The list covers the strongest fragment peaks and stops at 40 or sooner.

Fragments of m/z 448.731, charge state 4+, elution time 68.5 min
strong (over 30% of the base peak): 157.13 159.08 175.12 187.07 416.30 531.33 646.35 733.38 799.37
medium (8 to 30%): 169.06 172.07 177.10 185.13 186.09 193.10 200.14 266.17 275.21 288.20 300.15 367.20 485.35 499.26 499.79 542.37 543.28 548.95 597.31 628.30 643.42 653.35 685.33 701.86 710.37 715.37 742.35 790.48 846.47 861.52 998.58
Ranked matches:
- FGVRDAEGNLSDDKLR, probability 0.99
Modified residues: none
Formula: C75H122N24O27
Calculated mass: 1790.8911 Da
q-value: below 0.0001
Annotated peaks: 733.38 y6 | 646.35 y5 | 175.12 y1 | 416.30 y3 | 531.33 y4 | 288.20 y2 | 367.20 y6^2 | 266.17 y4^2 | 846.47 y7 | 200.14 y3-NH3^2 | 715.37 y6-H2O | 177.10 a2 | 548.95 y15^3
Likely also present: DALANGSYHAFTGPLKK, 4+, precursor 448.24. Ions: 187.07 b2 | 275.21 y2 | 300.15 b3 | 485.35 y4 | 542.37 y5 | 643.42 y6 | 790.48 y7 | 861.52 y8 | 998.58 y9

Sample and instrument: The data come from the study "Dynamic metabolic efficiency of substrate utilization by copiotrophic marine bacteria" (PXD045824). Species listed for the study: Alteromonas macleodii and Ruegeria pomeroyi DSS-3. Recorded for this sample: strain: DSS-3; material: cells; medium: glucose + acetate. Enzyme: trypsin. MS/MS acquired on Orbitrap Fusion.